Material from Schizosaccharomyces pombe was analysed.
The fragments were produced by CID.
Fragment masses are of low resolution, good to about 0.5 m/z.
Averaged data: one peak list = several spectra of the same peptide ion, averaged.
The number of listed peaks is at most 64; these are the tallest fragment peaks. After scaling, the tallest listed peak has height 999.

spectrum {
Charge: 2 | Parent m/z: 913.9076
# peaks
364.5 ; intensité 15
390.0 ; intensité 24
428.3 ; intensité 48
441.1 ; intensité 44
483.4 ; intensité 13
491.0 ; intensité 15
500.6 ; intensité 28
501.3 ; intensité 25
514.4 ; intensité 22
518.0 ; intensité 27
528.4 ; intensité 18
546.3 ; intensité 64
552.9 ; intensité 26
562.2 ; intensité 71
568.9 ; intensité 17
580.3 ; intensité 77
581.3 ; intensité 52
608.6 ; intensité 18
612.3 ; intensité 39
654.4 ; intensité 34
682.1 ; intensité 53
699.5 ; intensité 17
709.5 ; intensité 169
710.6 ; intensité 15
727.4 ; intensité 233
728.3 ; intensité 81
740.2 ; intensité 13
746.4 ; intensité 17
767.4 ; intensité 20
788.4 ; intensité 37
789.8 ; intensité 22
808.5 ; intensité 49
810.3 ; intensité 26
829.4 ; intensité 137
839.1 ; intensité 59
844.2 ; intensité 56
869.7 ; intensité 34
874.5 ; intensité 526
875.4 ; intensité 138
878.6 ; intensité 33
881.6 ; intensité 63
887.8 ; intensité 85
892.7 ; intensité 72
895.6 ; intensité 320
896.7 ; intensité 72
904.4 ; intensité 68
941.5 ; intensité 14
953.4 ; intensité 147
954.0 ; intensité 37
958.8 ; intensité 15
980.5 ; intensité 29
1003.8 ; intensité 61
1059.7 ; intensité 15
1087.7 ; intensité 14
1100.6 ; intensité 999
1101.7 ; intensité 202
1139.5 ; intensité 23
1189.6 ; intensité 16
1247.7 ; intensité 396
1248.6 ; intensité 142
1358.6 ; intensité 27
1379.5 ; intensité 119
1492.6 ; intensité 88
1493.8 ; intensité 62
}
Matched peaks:
874.5	y8
1100.6	y10 +PE
1247.7	y11 +F
580.3	b5
727.4	b6 +F
953.4	b8 +PE
1379.5	b12
1492.6	b13 +I
1358.6	y12-18
709.5	b6-18
710.6	b6-18 iso1
728.3	b6 iso1
875.4	y8 iso1
1101.7	y10 iso1
Candidates: {"DGDYEFPEPSQNITSK": "highly likely, 90%"}
Mods: none; Formula: C79H115N19O31; Calculated mass: 1825.8006 Da; Matched intensity: 58%; Backbone bonds with an ion: 5 of 15; Protein: Vacuolar protein sorting-associated protein 27 (sst4, O13821); Protein positions: 145-160